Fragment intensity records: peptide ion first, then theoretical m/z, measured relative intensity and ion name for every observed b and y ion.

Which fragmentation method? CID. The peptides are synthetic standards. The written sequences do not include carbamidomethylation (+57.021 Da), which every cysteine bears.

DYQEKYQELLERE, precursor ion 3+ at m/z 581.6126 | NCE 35
m/z 273.648 (I=3) "y4 2+"
m/z 279.098 (I=12) "b2"
m/z 304.162 (I=7) "y2"
m/z 330.190 (I=5) "y5 2+"
m/z 394.711 (I=2) "y6 2+"
m/z 407.156 (I=6) "b3"
m/z 414.182 (I=2) "b6 2+"
m/z 433.204 (I=47) "y3"
m/z 458.740 (I=3) "y7 2+"
m/z 478.211 (I=9) "b7 2+"
m/z 536.199 (I=8) "b4"
m/z 540.272 (I=7) "y8 2+"
m/z 542.733 (I=15) "b8 2+"
m/z 546.288 (I=65) "y4"
m/z 599.275 (I=58) "b9 2+"
m/z 604.320 (I=13) "y9 2+"
m/z 655.817 (I=36) "b10 2+"
m/z 659.372 (I=29) "y5"
m/z 664.294 (I=6) "b5"
m/z 668.841 (I=60) "y10 2+"
m/z 720.338 (I=8) "b11 2+"
m/z 732.870 (I=100) "y11 2+"
m/z 788.415 (I=17) "y6"
m/z 798.389 (I=66) "b12 2+"
m/z 814.402 (I=2) "y12 2+"
m/z 827.357 (I=5) "b6"
m/z 955.416 (I=4) "b7"
m/z 1084.458 (I=8) "b8"
m/z 1197.542 (I=3) "b9"

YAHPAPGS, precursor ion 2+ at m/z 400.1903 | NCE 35
m/z 163.071 (I=2) "y2"
m/z 235.108 (I=4) "b2"
m/z 260.124 (I=81) "y3"
m/z 319.158 (I=9) "b6 2+"
m/z 331.161 (I=2) "y4"
m/z 347.669 (I=12) "b7 2+"
m/z 372.167 (I=38) "b3"
m/z 428.214 (I=24) "y5"
m/z 469.219 (I=3) "b4"
m/z 540.257 (I=100) "b5"
m/z 565.273 (I=5) "y6"
m/z 637.309 (I=5) "b6"
m/z 694.331 (I=26) "b7"

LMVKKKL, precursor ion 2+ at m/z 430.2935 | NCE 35
m/z 245.132 (I=23) "b2"
m/z 260.197 (I=9) "y2"
m/z 308.231 (I=13) "y5 2+"
m/z 344.200 (I=5) "b3"
m/z 364.746 (I=100) "b6 2+"
m/z 373.751 (I=54) "y6 2+"
m/z 388.292 (I=9) "y3"
m/z 472.295 (I=2) "b4"
m/z 516.387 (I=15) "y4"
m/z 600.390 (I=8) "b5"
m/z 615.455 (I=63) "y5"
m/z 728.485 (I=4) "b6"
m/z 746.496 (I=12) "y6"

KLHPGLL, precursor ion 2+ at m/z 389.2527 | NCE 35
m/z 132.102 (I=7) "y1"
m/z 242.186 (I=7) "b2"
m/z 245.186 (I=9) "y2"
m/z 267.163 (I=2) "b5 2+"
m/z 302.207 (I=2) "y3"
m/z 323.705 (I=41) "b6 2+"
m/z 325.205 (I=2) "y6 2+"
m/z 379.245 (I=98) "b3"
m/z 399.260 (I=100) "y4"
m/z 476.298 (I=1) "b4"
m/z 533.319 (I=8) "b5"
m/z 536.319 (I=8) "y5"
m/z 646.404 (I=18) "b6"
m/z 649.403 (I=6) "y6"

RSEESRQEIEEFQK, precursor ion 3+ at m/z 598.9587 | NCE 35
m/z 244.140 (I=1) "b2"
m/z 275.171 (I=2) "y2"
m/z 276.145 (I=3) "y4 2+"
m/z 373.183 (I=10) "b3"
m/z 422.240 (I=14) "y3"
m/z 502.226 (I=46) "b4"
m/z 551.282 (I=7) "y4"
m/z 558.276 (I=10) "b9 2+"
m/z 589.258 (I=5) "b5"
m/z 622.797 (I=31) "b10 2+"
m/z 647.325 (I=43) "y10 2+"
m/z 680.325 (I=4) "y5"
m/z 687.318 (I=99) "b11 2+"
m/z 711.847 (I=4) "y11 2+"
m/z 745.359 (I=1) "b6"
m/z 760.852 (I=58) "b12 2+"
m/z 776.368 (I=2) "y12 2+"
m/z 793.409 (I=8) "y6"
m/z 819.884 (I=7) "y13 2+"
m/z 824.882 (I=100) "b13 2+"
m/z 922.452 (I=1) "y7"
m/z 1050.510 (I=2) "y8"

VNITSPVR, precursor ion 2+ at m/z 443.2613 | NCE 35
m/z 175.119 (I=1) "y1"
m/z 214.119 (I=57) "b2"
m/z 327.203 (I=36) "b3"
m/z 336.706 (I=4) "y6 2+"
m/z 371.240 (I=14) "y3"
m/z 393.727 (I=6) "y7 2+"
m/z 428.250 (I=17) "b4"
m/z 458.272 (I=47) "y4"
m/z 515.282 (I=3) "b5"
m/z 559.320 (I=100) "y5"
m/z 672.404 (I=74) "y6"
m/z 711.404 (I=1) "b7"
m/z 786.447 (I=6) "y7"

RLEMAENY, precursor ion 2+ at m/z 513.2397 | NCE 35
m/z 182.081 (I=50) "y1"
m/z 270.192 (I=4) "b2"
m/z 296.124 (I=39) "y2"
m/z 301.160 (I=4) "b5 2+"
m/z 365.681 (I=10) "b6 2+"
m/z 399.235 (I=20) "b3"
m/z 422.703 (I=25) "b7 2+"
m/z 425.167 (I=17) "y3"
m/z 496.204 (I=34) "y4"
m/z 530.276 (I=21) "b4"
m/z 601.313 (I=43) "b5"
m/z 627.244 (I=9) "y5"
m/z 730.355 (I=77) "b6"
m/z 756.287 (I=3) "y6"
m/z 844.398 (I=100) "b7"

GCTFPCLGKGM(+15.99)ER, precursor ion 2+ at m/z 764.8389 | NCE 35
m/z 304.162 (I=3) "y2"
m/z 319.107 (I=5) "b3"
m/z 403.713 (I=3) "y7 2+"
m/z 451.197 (I=3) "y3"
m/z 466.175 (I=7) "b4"
m/z 483.728 (I=5) "y8 2+"
m/z 508.218 (I=16) "y4"
m/z 532.255 (I=34) "y9 2+"
m/z 539.744 (I=3) "b10 2+"
m/z 563.228 (I=9) "b5"
m/z 605.789 (I=17) "y10 2+"
m/z 613.262 (I=2) "b11 2+"
m/z 636.313 (I=17) "y5"
m/z 656.313 (I=22) "y11 2+"
m/z 677.783 (I=3) "b12 2+"
m/z 693.335 (I=29) "y6"
m/z 723.259 (I=7) "b6"
m/z 736.328 (I=19) "y12 2+"
m/z 806.419 (I=9) "y7"
m/z 836.343 (I=3) "b7"
m/z 966.450 (I=7) "y8"
m/z 1021.459 (I=5) "b9"
m/z 1063.502 (I=100) "y9"
m/z 1210.571 (I=5) "y10"
m/z 1311.618 (I=3) "y11"
m/z 1354.559 (I=5) "b12"

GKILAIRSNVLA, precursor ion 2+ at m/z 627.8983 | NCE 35
m/z 186.124 (I=2) "b2"
m/z 203.139 (I=2) "y2"
m/z 299.208 (I=5) "b3"
m/z 412.292 (I=8) "b4"
m/z 477.298 (I=5) "b9 2+"
m/z 483.329 (I=9) "b5"
m/z 503.282 (I=1) "y5"
m/z 526.832 (I=68) "b10 2+"
m/z 535.340 (I=1) "y10 2+"
m/z 583.374 (I=100) "b11 2+"
m/z 596.413 (I=14) "b6"
m/z 599.388 (I=22) "y11 2+"
m/z 659.383 (I=11) "y6"
m/z 752.514 (I=7) "b7"
m/z 772.468 (I=16) "y7"
m/z 839.546 (I=2) "b8"
m/z 843.505 (I=22) "y8"
m/z 953.589 (I=4) "b9"
m/z 956.589 (I=19) "y9"
m/z 1052.657 (I=9) "b10"
m/z 1069.673 (I=12) "y10"

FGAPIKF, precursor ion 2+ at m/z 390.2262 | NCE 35
m/z 166.086 (I=25) "y1"
m/z 205.097 (I=45) "b2"
m/z 252.663 (I=2) "y4 2+"
m/z 276.134 (I=61) "b3"
m/z 288.181 (I=9) "y5 2+"
m/z 294.181 (I=9) "y2"
m/z 307.687 (I=5) "b6 2+"
m/z 316.692 (I=2) "y6 2+"
m/z 373.187 (I=5) "b4"
m/z 407.265 (I=2) "y3"
m/z 486.271 (I=13) "b5"
m/z 504.318 (I=100) "y4"
m/z 575.355 (I=31) "y5"
m/z 614.366 (I=26) "b6"
m/z 632.377 (I=21) "y6"

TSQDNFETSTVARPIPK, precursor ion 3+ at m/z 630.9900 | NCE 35
m/z 189.087 (I=2) "b2"
m/z 244.166 (I=2) "y2"
m/z 341.224 (I=2) "y6 2+"
m/z 432.173 (I=2) "b4"
m/z 484.798 (I=2) "y9 2+"
m/z 535.322 (I=8) "y10 2+"
m/z 599.843 (I=17) "y11 2+"
m/z 610.404 (I=79) "y5"
m/z 673.377 (I=12) "y12 2+"
m/z 681.441 (I=1) "y6"
m/z 730.399 (I=19) "y13 2+"
m/z 780.509 (I=1) "y7"
m/z 787.912 (I=62) "y14 2+"
m/z 824.402 (I=2) "b15 2+"
m/z 851.942 (I=100) "y15 2+"
m/z 895.458 (I=10) "y16 2+"

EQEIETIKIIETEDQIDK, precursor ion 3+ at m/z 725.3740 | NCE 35
m/z 258.108 (I=1) "b2"
m/z 262.140 (I=4) "y2"
m/z 375.224 (I=5) "y3"
m/z 387.151 (I=2) "b3"
m/z 424.703 (I=4) "y7 2+"
m/z 486.256 (I=3) "b8 2+"
m/z 489.225 (I=4) "y8 2+"
m/z 500.235 (I=2) "b4"
m/z 503.282 (I=5) "y4"
m/z 542.798 (I=7) "b9 2+"
m/z 545.767 (I=10) "y9 2+"
m/z 599.340 (I=2) "b10 2+"
m/z 602.309 (I=5) "y10 2+"
m/z 618.309 (I=30) "y5"
m/z 629.278 (I=1) "b5"
m/z 663.861 (I=2) "b11 2+"
m/z 666.356 (I=30) "y11 2+"
m/z 747.352 (I=17) "y6"
m/z 773.422 (I=42) "y13 2+"
m/z 778.906 (I=2) "b13 2+"
m/z 836.420 (I=2) "b14 2+"
m/z 837.943 (I=100) "y14 2+"
m/z 843.409 (I=2) "b7"
m/z 848.400 (I=35) "y7"
m/z 894.485 (I=31) "y15 2+"
m/z 900.449 (I=3) "b15 2+"
m/z 956.991 (I=5) "b16 2+"
m/z 959.007 (I=51) "y16 2+"
m/z 971.504 (I=2) "b8"
m/z 977.442 (I=57) "y8"
m/z 1014.505 (I=6) "b17 2+"
m/z 1084.589 (I=4) "b9"
m/z 1090.526 (I=12) "y9"
m/z 1203.610 (I=4) "y10"